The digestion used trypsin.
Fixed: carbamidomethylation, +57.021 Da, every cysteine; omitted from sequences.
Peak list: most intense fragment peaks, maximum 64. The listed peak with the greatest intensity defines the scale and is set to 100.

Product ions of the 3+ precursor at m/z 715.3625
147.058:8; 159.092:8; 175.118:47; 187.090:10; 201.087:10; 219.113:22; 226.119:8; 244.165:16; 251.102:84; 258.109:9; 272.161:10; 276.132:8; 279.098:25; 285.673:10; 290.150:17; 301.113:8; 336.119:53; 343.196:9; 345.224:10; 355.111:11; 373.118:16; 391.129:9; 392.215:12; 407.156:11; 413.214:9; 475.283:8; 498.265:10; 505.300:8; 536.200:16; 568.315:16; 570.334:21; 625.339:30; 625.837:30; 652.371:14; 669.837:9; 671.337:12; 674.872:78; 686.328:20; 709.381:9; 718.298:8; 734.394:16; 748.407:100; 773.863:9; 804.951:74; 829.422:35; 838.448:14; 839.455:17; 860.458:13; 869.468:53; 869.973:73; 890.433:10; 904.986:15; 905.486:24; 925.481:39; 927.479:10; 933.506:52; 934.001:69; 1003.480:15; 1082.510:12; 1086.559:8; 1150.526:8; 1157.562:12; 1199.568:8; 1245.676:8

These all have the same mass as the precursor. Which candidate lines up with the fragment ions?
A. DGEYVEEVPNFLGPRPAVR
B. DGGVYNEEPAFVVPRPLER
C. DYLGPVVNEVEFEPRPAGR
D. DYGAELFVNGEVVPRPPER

Select D (DYGAELFVNGEVVPRPPER). Matched b and y ions stand at 2 for A, 1 for B, 4 for C and 15 for D.

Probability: 0.99
Peaks accounted for: 175.118 is y1, 201.087 is int. AE, 251.102 is a2, 258.109 is int. GAE, 279.098 is b2, 301.113 is int. NGE, 336.119 is b3, 407.156 is b4, 475.283 is y8²⁺, 498.265 is y4, 536.200 is b5, 568.315 is y10²⁺, 625.339 is y11²⁺, 625.837 is y11²⁺ 13C, 674.872 is y12²⁺, 734.394 is y6-NH3, 748.407 is y13²⁺, 804.951 is y14²⁺, 860.458 is y15-H2O²⁺, 869.468 is y15²⁺, 869.973 is y15²⁺ 13C, 904.986 is y16²⁺, 905.486 is y16²⁺ 13C, 933.506 is y17²⁺, 934.001 is y17²⁺ 13C